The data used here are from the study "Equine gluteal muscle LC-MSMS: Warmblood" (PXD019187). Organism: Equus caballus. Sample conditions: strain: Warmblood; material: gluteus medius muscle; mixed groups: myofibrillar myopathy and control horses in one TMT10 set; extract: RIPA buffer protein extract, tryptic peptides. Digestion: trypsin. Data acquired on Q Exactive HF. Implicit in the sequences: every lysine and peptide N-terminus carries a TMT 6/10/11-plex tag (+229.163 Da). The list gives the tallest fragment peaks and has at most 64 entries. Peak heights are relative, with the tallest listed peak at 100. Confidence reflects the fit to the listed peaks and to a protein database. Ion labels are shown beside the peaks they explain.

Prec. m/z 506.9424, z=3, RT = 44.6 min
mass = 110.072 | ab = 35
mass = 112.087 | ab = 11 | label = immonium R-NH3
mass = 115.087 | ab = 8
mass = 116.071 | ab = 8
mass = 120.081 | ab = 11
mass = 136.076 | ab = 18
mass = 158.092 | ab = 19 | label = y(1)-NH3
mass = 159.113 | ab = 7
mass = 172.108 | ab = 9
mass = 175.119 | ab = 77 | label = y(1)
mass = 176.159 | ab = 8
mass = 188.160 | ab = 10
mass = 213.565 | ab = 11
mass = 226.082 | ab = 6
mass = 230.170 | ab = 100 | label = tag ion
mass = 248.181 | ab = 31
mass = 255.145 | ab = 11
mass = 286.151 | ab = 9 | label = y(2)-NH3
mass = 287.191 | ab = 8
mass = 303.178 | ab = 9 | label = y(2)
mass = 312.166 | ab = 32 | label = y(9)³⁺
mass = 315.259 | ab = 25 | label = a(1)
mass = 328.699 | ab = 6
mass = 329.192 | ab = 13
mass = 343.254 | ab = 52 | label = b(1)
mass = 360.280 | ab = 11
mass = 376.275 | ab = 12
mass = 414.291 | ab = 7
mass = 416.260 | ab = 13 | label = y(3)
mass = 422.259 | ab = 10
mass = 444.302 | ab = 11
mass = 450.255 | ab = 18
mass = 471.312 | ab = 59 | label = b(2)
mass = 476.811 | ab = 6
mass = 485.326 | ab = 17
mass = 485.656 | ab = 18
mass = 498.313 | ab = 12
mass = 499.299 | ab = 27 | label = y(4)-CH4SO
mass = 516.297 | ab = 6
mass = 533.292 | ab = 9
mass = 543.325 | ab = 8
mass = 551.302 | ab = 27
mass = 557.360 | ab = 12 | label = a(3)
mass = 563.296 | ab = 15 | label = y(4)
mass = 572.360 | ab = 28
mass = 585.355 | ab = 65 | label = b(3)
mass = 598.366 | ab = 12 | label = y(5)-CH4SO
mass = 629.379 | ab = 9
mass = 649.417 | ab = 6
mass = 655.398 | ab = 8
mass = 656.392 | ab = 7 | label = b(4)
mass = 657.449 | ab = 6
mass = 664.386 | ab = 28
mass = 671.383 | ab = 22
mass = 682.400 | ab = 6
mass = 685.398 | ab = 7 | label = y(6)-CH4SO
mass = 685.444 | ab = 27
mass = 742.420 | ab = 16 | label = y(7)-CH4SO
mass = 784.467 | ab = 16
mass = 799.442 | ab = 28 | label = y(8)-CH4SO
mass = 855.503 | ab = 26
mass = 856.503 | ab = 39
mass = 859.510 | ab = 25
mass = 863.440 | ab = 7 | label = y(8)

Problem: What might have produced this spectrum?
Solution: IQNAGGSVM(+15.99)IQR (confidence 99%)